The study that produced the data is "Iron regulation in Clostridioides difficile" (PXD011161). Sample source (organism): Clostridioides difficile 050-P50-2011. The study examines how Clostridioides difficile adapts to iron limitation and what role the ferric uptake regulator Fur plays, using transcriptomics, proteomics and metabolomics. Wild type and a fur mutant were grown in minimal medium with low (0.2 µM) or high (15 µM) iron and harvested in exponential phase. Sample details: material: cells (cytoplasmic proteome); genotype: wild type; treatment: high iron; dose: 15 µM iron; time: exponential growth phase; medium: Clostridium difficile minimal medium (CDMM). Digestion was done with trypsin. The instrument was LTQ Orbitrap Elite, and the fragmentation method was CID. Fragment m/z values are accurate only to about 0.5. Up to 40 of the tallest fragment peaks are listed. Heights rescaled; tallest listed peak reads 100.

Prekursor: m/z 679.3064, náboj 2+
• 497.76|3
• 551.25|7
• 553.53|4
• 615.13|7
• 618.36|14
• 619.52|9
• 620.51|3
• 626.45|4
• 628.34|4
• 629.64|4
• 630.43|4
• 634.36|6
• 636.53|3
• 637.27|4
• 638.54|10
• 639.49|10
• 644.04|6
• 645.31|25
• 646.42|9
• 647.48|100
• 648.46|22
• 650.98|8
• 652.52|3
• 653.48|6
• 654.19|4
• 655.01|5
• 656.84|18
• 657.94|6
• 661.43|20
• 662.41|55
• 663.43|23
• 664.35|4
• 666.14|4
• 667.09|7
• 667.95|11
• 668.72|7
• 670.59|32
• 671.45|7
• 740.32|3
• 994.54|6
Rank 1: SM[Oxidation]ENFDNQTKK
Certainty: 60%
Precursor neutral mass: 1356.598 Da
Annotated peaks: 618.36: y5, 670.59: prec-H2O++, 740.32: b6, 994.54: y8